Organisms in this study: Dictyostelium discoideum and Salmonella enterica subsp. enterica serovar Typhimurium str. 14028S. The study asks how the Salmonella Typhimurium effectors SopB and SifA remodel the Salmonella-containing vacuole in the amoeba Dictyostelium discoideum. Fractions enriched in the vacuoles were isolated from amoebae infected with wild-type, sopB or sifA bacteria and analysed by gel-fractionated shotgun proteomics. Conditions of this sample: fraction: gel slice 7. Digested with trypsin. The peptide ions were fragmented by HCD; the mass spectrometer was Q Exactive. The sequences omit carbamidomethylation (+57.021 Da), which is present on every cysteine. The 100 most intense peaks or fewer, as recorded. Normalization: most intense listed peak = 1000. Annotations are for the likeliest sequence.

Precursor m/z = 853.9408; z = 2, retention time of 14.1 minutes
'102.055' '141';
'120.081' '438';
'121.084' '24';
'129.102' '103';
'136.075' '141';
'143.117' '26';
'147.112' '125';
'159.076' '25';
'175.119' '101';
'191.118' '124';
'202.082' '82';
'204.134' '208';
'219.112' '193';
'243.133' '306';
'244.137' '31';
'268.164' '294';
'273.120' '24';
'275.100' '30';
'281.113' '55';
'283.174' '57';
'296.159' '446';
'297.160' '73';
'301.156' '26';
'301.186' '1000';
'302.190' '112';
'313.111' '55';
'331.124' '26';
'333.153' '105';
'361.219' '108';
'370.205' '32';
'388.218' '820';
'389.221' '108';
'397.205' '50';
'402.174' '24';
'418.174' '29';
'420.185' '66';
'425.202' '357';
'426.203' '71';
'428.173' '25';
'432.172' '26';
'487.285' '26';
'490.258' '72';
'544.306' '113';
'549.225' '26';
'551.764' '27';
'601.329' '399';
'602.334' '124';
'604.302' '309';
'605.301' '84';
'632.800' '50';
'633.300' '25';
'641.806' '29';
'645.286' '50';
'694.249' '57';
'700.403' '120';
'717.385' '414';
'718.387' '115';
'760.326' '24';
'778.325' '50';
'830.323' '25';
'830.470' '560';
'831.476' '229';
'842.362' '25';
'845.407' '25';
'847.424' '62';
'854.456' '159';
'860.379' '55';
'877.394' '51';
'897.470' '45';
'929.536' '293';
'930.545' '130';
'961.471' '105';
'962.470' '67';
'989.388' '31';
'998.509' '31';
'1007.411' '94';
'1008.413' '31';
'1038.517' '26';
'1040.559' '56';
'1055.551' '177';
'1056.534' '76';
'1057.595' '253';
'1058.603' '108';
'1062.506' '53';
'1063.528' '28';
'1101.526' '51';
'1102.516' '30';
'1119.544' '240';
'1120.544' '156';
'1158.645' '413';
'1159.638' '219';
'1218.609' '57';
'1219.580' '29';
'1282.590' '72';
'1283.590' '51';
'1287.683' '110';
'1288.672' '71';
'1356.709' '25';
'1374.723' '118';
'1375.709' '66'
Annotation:
y1 175.119
y3 361.219
y4 490.258
y5 604.302
y6 717.385
y7 830.470
y8 929.536
y9 1057.595
y10 1158.645
y11 1287.683
y12 1374.723
b2 219.112
b3 333.153
b4 420.185
b5 549.225
b7 778.325
b8 877.394
y9-NH3 1040.559
y12-H2O 1356.709
b4-H2O 402.174
b7-H2O 760.326
b8-NH3 860.379
a2 191.118
parent-NH3^2 845.407
int(ANS) 273.120
int(NSE-H2O) 313.111
int(NSE) 331.124
int(NSET) 432.172
immonium E 102.055
immonium F 120.081
immonium F 13C 121.084
y5 13C 605.301
y6 13C 718.387
y7 13C 831.476
y8 13C 930.545
y9 13C 1058.603
Peptide matches:
1. FANSETQVIINESVR	high, 99%
Modifications: none
Elemental formula: C73H119N21O26
Precursor error: +2.1 ppm
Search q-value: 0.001
From protein: Ribose-phosphate pyrophosphokinase B (prsB, Q75JN8)
Protein's organism: Dictyostelium discoideum